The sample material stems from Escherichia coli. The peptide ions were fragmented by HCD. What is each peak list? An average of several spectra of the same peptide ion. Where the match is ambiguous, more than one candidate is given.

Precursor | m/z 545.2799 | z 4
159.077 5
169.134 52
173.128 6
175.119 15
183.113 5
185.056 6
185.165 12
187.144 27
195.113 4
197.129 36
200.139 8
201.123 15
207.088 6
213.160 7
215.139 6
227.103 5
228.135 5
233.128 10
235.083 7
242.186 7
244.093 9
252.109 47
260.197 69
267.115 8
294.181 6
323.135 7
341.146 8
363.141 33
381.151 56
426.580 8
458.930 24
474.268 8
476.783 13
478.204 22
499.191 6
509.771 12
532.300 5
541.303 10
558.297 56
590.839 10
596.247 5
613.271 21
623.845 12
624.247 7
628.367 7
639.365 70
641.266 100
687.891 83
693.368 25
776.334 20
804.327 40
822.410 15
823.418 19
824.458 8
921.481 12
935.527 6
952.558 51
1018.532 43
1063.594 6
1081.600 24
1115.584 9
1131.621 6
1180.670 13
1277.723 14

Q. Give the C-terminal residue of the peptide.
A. K (lysine).

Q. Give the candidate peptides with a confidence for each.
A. HNEPYYPPVEPARPVGDLK
Confidence in the match: 0.99

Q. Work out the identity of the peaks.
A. 169.134 -> internal-PV-CO, 195.113 -> internal-PP, 197.129 -> internal-PV, 227.103 -> internal-EP, 235.083 -> b2-NH3, 242.186 -> y2-H2O, 244.093 -> internal-NE, 252.109 -> b2, 260.197 -> y2, 294.181 -> internal-PPV, 323.135 -> internal-NEP-H2O, 341.146 -> internal-NEP, 363.141 -> b3-H2O, 381.151 -> b3, 426.580 -> y12³⁺, 458.930 -> y13³⁺, 476.783 -> y9²⁺, 478.204 -> b4, 532.300 -> y10-H2O²⁺, 541.303 -> y10²⁺, 590.839 -> y11²⁺, 613.271 -> a5, 624.247 -> b5-NH3, 628.367 -> y6, 639.365 -> y12²⁺, 641.266 -> b5, 687.891 -> y13²⁺, 776.334 -> a6, 804.327 -> b6, 935.527 -> y9-NH3, 952.558 -> y9, 1063.594 -> y10-H2O, 1081.600 -> y10, 1180.670 -> y11, 1277.723 -> y12

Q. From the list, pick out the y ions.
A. y2, y6, y9, y10, y11, y12 and y13.

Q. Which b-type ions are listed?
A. b2, b3, b4, b5 and b6.

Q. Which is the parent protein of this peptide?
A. Fatty acid oxidation complex subunit alpha (fadB, P21177), residues 709 to 727.

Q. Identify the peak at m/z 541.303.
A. For m/z 541.303, the assignment is y10²⁺: the last 10 residues (EPARPVGDLK), charge 2+.